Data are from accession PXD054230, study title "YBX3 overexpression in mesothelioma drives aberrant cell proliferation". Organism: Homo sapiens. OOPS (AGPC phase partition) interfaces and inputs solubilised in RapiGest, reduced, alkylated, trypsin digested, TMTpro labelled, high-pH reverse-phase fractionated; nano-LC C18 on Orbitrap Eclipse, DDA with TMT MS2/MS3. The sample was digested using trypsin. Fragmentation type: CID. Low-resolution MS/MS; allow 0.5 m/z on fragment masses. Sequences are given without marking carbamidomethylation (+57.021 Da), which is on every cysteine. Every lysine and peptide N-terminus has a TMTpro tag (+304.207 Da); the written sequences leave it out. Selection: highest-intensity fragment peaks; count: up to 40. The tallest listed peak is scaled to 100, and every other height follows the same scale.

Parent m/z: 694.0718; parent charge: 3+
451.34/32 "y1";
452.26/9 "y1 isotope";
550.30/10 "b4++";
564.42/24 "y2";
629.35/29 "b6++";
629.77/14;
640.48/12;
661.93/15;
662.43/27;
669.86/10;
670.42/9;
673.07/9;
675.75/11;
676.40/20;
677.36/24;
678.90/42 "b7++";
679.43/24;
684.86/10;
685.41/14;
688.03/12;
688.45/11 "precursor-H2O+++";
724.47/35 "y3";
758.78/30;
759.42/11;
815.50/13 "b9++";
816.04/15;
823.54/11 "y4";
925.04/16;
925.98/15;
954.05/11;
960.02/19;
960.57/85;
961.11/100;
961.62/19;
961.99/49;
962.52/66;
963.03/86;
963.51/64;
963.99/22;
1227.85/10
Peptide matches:
  KTTCGTVCLK, probability 0.99
Monoisotopic mass: 2079.2002 Da
Share of listed intensity explained: 21%
Protein match: CD151 antigen (CD151, P48509)
Location: 8-17
Precursor neutral mass: 2079.194 Da
Order taken from the database: K1-C4, G5-T6